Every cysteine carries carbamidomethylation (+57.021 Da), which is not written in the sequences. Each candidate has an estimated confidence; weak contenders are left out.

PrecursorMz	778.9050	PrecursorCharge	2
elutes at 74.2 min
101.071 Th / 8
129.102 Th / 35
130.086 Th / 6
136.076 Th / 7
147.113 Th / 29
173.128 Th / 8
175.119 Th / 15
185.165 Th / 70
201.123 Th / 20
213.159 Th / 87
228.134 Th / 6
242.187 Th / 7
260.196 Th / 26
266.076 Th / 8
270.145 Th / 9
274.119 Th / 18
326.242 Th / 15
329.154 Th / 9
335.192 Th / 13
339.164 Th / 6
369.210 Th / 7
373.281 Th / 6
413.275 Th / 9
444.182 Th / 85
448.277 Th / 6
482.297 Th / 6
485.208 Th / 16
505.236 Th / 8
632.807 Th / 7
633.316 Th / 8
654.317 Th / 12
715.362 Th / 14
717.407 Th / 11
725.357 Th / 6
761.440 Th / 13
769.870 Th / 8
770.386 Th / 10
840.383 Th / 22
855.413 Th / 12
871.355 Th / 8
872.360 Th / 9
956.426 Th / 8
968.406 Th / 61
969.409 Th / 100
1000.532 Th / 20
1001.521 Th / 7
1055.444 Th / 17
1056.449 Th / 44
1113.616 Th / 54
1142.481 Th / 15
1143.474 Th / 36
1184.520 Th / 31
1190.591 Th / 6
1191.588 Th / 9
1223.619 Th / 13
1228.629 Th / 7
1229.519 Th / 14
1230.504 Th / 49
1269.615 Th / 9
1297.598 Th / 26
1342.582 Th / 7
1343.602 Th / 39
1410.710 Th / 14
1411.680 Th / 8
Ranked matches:
  RGDDPIADSEQILK (prob. 0.90)
PTMs: none
Calculated mass: 1555.7842 Da
Precursor error: +7.2 ppm
Intensity explained: 35%
Backbone bonds with an ion: 9 of 13
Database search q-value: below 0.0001
Peak labels:
101.071 Th / 8 = immonium Q
129.102 Th / 35 = y1-H2O
130.086 Th / 6 = y1-NH3
136.076 Th / 7 = n/a
147.113 Th / 29 = y1
173.128 Th / 8 = n/a
175.119 Th / 15 = n/a
185.165 Th / 70 = n/a
201.123 Th / 20 = n/a
213.159 Th / 87 = n/a
228.134 Th / 6 = n/a
242.187 Th / 7 = y2-H2O
260.196 Th / 26 = y2
266.076 Th / 8 = n/a
270.145 Th / 9 = n/a
274.119 Th / 18 = n/a
326.242 Th / 15 = n/a
329.154 Th / 9 = b3
335.192 Th / 13 = n/a
339.164 Th / 6 = n/a
369.210 Th / 7 = n/a
373.281 Th / 6 = y3
413.275 Th / 9 = n/a
444.182 Th / 85 = b4
448.277 Th / 6 = n/a
482.297 Th / 6 = n/a
485.208 Th / 16 = n/a
505.236 Th / 8 = n/a
632.807 Th / 7 = n/a
633.316 Th / 8 = n/a
654.317 Th / 12 = b6
715.362 Th / 14 = n/a
717.407 Th / 11 = y6
725.357 Th / 6 = b7
761.440 Th / 13 = n/a
769.870 Th / 8 = n/a
770.386 Th / 10 = precursor-NH3^2
840.383 Th / 22 = b8
855.413 Th / 12 = n/a
871.355 Th / 8 = n/a
872.360 Th / 9 = n/a
956.426 Th / 8 = n/a
968.406 Th / 61 = n/a
969.409 Th / 100 = n/a
1000.532 Th / 20 = n/a
1001.521 Th / 7 = n/a
1055.444 Th / 17 = n/a
1056.449 Th / 44 = b10
1113.616 Th / 54 = y10
1142.481 Th / 15 = n/a
1143.474 Th / 36 = n/a
1184.520 Th / 31 = b11
1190.591 Th / 6 = n/a
1191.588 Th / 9 = n/a
1223.619 Th / 13 = n/a
1228.629 Th / 7 = y11
1229.519 Th / 14 = n/a
1230.504 Th / 49 = n/a
1269.615 Th / 9 = n/a
1297.598 Th / 26 = b12
1342.582 Th / 7 = n/a
1343.602 Th / 39 = n/a
1410.710 Th / 14 = b13
1411.680 Th / 8 = n/a
Apparently also in the isolation window: LVLSSSPGGYCVCR (2+, m/z 777.87): 175.119 is y1 | 213.159 is b2 | 326.242 is b3 | 413.275 is b4 | 871.355 is y7 | 968.406 is y8 | 1342.582 is y12

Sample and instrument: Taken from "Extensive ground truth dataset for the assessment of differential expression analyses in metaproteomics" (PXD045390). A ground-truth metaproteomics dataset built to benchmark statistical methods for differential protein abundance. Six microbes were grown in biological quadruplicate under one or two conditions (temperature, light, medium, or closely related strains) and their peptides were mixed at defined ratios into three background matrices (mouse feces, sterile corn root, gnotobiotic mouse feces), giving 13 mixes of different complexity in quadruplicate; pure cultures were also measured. Peptides were generated by digestion with trypsin. MS/MS on Orbitrap Exploris 480, fragmentation by HCD.